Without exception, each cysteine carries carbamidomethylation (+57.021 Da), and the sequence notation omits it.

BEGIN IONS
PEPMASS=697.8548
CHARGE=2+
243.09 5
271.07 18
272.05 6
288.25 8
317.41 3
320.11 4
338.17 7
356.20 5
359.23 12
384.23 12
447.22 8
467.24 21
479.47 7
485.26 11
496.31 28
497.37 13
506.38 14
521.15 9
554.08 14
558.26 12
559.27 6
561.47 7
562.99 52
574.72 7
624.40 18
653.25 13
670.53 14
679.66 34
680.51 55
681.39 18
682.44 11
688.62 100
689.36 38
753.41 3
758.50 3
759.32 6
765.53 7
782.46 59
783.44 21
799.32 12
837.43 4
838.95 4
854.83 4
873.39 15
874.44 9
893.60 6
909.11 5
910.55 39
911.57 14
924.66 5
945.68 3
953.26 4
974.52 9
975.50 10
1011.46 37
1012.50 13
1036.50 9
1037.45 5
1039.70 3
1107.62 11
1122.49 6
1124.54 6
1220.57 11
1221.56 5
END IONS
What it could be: {"(+26)-EDITQSAQHALR": "75%"}
Precursor neutral mass: 1393.695 Da
Peak annotations: 288.25 (y2), 359.23 (y3), 496.31 (y4), 624.40 (y5), 782.46 (y7), 910.55 (y8), 1011.46 (y9), 506.38 (y9++), 1124.54 (y10), 562.99 (y10++), 271.07 (b2), 384.23 (b3), 485.26 (b4), 1036.50 (b9), 1220.57 (b11), 467.24 (b4-H2O), 753.41 (b7-H2O), 243.09 (a2), 356.20 (a3), 1107.62 (b10 or y10-NH3), 688.62 (precursor-H2O++), 497.37 (y4 13C), 783.44 (y7 13C), 911.57 (y8 13C), 1012.50 (y9 13C), 1037.45 (b9 13C)

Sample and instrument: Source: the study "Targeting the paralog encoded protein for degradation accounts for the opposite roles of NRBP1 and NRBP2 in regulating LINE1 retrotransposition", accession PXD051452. Organism: Homo sapiens. Experimental condition: strain: MCF-7; material: cells; extract: immunoprecipitate, in-gel trypsin digest. Protease used: trypsin. Low-resolution MS/MS; allow 0.5 m/z on fragment masses.